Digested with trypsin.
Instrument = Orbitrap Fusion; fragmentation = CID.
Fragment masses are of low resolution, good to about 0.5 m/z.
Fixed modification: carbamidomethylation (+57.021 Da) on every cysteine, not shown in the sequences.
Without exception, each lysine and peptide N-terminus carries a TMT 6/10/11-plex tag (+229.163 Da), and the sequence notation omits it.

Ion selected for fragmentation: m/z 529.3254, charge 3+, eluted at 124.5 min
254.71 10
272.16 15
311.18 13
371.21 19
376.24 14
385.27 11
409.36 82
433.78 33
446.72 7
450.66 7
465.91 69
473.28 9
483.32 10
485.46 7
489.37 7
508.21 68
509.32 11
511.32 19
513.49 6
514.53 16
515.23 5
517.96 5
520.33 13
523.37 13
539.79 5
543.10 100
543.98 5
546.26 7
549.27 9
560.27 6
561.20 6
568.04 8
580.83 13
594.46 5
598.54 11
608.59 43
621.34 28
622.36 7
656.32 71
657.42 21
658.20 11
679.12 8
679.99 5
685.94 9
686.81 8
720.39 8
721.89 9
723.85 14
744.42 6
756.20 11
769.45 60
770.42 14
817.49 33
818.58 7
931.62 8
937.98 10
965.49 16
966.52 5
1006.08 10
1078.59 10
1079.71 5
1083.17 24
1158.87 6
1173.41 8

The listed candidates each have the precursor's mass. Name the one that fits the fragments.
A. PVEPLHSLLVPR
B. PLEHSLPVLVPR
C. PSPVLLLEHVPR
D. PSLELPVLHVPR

Option D.

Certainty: 99%
Fragment assignments: [(254.71, "y4(2+)"), (272.16, "y2"), (311.18, "y5(2+) or y8(3+)"), (371.21, "y3"), (409.36, "y7(2+)"), (433.78, "b6(2+)"), (465.91, "y8(2+)"), (483.32, "b7(2+)"), (508.21, "y4"), (523.37, "prec-18(3+)"), (539.79, "b8(2+)"), (608.59, "b9(2+)"), (621.34, "y5"), (622.36, "y5 M+1"), (656.32, "b4"), (657.42, "b4 M+1"), (720.39, "y6"), (769.45, "b5"), (770.42, "b5 M+1"), (817.49, "y7"), (818.58, "y7 M+1"), (965.49, "b7"), (966.52, "b7 M+1"), (1078.59, "b8"), (1079.71, "b8 M+1")]